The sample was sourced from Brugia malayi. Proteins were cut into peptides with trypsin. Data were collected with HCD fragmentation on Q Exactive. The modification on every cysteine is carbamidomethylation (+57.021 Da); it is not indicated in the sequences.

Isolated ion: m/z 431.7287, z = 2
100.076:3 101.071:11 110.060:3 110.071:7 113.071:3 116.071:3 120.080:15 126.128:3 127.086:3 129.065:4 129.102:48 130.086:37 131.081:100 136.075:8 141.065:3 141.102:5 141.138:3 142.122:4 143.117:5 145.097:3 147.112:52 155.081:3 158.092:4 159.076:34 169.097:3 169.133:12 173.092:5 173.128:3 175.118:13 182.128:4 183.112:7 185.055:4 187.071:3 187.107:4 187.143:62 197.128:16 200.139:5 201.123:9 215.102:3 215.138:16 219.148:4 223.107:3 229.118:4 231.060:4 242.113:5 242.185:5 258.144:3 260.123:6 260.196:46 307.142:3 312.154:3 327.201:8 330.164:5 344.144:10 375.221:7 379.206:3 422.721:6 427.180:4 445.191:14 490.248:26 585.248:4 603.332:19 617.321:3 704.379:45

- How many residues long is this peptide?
  8 residues long.

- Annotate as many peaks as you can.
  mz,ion
147.112,y1
260.196,y2
375.221,y3
490.248,y4
603.332,y5
704.379,y6
159.076,b2
260.123,b3
129.102,y1-18
130.086,y1-17
242.185,y2-18
379.206,y7-18^2
141.065,b2-18
242.113,b3-18
585.248,b6-18
131.081,a2
422.721,parent-18^2
145.097,internal AT-28
155.081,internal AT-18
173.092,internal AT
187.143,internal TI-28
197.128,internal TI-18
201.123,internal ID-28
215.138,internal TI
229.118,internal ID
231.060,internal DD
312.154,internal TID-18
330.164,internal TID
344.144,internal IDD
445.191,internal TIDD

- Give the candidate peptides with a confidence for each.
  SATIDDIK - very strong, 99%

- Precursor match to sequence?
  Against the calculated m/z of 431.7295, the error is -1.8 ppm.

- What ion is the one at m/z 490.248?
  The peak at m/z 490.248 belongs to y4, i.e. the last 4 residues (DDIK), charge 1+.